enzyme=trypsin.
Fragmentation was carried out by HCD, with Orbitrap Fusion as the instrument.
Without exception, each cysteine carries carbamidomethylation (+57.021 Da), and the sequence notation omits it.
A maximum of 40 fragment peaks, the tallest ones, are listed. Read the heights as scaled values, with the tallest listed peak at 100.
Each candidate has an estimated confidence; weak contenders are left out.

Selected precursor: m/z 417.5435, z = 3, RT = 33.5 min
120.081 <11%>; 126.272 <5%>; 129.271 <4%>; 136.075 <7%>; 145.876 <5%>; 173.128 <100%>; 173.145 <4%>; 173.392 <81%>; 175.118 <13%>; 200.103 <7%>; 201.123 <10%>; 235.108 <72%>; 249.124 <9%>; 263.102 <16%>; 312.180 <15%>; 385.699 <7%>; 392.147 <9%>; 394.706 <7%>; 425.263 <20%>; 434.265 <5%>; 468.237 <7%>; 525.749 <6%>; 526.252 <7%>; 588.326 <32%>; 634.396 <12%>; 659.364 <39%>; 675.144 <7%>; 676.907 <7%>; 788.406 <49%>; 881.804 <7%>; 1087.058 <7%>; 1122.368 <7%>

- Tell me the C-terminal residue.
  Arginine (R)

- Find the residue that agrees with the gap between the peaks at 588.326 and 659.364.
  The difference is 71.038, which corresponds to alanine (A), residue mass 71.037.

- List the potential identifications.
  SLDFEAYLHR
Conf.: 99%

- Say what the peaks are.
  imm F at 120.08; imm Y at 136.08; a2+ at 173.13; y1+ at 175.12; b2+ at 201.12; int. AY at 235.11; int. DF at 263.10; y2+ at 312.18; y6-H2O++ at 385.70; int. DFE at 392.15; y6++ at 394.71; y3+ at 425.26; y7++ at 468.24; y8++ at 525.75; y8++ 13C at 526.25; y4+ at 588.33; y5+ at 659.36; y6+ at 788.41

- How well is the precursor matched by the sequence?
  The m/z should be 417.5437 in theory, so the error is -0.4 ppm.

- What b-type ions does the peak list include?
  b2.